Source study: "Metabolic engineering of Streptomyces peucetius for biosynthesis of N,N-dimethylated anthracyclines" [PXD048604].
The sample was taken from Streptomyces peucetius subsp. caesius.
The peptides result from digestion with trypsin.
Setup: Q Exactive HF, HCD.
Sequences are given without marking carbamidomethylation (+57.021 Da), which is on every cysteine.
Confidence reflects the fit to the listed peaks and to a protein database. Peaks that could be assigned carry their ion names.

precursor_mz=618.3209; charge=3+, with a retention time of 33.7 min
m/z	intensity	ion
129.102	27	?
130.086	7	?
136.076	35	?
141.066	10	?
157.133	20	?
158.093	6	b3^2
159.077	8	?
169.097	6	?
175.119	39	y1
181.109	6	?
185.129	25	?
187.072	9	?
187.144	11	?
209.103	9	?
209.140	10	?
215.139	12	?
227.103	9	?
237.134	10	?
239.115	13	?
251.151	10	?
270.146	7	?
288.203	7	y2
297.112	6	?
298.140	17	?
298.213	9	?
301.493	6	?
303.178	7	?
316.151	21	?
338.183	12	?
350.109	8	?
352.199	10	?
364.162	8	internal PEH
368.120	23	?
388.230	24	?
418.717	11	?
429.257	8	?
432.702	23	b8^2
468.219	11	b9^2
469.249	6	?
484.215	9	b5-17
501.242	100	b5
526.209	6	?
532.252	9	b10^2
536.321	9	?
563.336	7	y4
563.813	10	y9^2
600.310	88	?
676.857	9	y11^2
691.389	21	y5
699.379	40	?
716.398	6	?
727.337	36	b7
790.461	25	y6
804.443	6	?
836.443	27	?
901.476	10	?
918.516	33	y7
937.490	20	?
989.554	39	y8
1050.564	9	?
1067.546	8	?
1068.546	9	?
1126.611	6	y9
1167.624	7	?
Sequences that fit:
  RTGADPEHAQVQQFLR [99%]
Formula: C79H125N27O25 | Precursor mass error: +3.7 ppm | Backbone bonds with an ion: 10 of 15 | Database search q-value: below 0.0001 | Measured neutral mass: 1851.941 Da